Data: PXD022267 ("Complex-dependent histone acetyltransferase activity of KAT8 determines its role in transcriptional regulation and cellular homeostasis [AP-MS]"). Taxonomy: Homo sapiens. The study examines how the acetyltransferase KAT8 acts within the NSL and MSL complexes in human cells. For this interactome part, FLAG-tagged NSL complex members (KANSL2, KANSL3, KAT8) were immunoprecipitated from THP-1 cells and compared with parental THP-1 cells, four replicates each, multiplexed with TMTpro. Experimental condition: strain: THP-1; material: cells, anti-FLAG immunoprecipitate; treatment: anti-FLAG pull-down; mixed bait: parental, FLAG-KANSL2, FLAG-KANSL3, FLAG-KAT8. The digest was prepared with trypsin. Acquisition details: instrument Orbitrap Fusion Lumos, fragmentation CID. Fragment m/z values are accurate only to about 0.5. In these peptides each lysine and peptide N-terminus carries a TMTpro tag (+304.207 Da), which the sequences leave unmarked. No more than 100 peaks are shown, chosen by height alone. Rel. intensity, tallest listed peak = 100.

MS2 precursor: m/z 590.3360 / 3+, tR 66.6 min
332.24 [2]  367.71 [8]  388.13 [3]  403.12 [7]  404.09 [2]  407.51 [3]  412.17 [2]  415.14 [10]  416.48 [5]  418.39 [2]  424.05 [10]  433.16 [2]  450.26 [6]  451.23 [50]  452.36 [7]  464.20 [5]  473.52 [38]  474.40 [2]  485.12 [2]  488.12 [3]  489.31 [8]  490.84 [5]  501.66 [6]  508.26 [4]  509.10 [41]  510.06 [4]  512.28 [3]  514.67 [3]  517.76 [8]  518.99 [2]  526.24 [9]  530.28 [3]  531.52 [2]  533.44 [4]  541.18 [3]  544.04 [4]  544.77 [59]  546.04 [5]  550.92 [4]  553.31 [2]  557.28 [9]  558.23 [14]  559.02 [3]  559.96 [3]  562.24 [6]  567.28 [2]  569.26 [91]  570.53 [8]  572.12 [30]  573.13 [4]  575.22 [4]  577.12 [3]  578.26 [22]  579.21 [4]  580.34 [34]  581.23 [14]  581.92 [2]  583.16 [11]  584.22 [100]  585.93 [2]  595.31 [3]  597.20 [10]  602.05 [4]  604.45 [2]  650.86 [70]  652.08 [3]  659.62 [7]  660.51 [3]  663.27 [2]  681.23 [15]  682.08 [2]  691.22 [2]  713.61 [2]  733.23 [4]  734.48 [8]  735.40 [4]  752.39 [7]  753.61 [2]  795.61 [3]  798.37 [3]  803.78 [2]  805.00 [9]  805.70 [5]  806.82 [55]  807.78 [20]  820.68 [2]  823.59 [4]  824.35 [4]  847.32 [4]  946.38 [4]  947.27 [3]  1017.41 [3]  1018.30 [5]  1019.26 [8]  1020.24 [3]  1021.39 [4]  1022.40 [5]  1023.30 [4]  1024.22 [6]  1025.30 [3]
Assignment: PAESSAVAATEK
ID confidence: almost certain, 99%
Error: -0.1 ppm | Matched intensity: 36% | From protein: NADH dehydrogenase [ubiquinone] 1 alpha subcomplex subunit 7 (NDUFA7, O95182) | Measured neutral mass: 1767.986 Da
Peak assignments: y1 = 451.23; y2 = 580.34; y3 = 681.23; y4 = 752.39; b6 = 847.32; b6++ = 424.05; b7 = 946.38; b8 = 1017.41; b8++ = 509.10; b9++ = 544.77; b6-H2O++ = 415.14; b11-H2O++ = 650.86; b7++ or b2 = 473.52; y1 isotope = 452.36; y2 isotope = 581.23; y3 isotope = 682.08; b7 isotope = 947.27